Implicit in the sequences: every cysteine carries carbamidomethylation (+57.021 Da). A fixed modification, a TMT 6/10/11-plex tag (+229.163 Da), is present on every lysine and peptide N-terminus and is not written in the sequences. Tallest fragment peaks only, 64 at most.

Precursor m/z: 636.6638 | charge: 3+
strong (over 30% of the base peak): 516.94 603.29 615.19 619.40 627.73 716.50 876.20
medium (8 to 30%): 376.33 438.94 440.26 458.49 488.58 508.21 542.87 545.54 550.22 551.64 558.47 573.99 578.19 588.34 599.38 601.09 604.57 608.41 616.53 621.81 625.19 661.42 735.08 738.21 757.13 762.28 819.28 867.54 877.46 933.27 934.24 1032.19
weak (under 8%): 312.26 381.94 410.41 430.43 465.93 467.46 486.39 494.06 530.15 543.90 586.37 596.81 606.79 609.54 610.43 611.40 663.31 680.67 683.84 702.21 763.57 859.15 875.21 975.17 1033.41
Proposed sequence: LGTGGFGNVCLYQHR
Certainty: firm
Modified residues: only the fixed ones; Formula: C81[13C]4H131N24[15N]O23S; Mass error: +1.1 ppm; Explained intensity: 44%; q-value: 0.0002; Species: Homo sapiens
Assigned peaks: 440.26 y3+ | 603.29 y4+ | 716.50 y5+ | 876.20 y6+ | 975.17 y7+ | 488.58 y7++ | 545.54 y8++ | 573.99 y9++ | 615.19 b5+ | 762.28 b6+ | 819.28 b7+ | 933.27 b8+ | 516.94 b9++ | 596.81 b10++ | 735.08 b12++ | 867.54 b14++ | 934.24 b8+ isotope

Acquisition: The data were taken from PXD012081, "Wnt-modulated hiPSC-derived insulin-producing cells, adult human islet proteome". Biological source: Homo sapiens. Conditions of this sample: run type: fraction series; material: hiPSC-derived pancreatic endocrine cells and adult pancreatic islets (mixed in TMT pool); extract: basic pH reversed-phase peptide fraction. Proteins were digested with trypsin. MS instrument: Orbitrap Fusion | fragmentation: CID. MS2 resolution: low (0.5 m/z tolerance).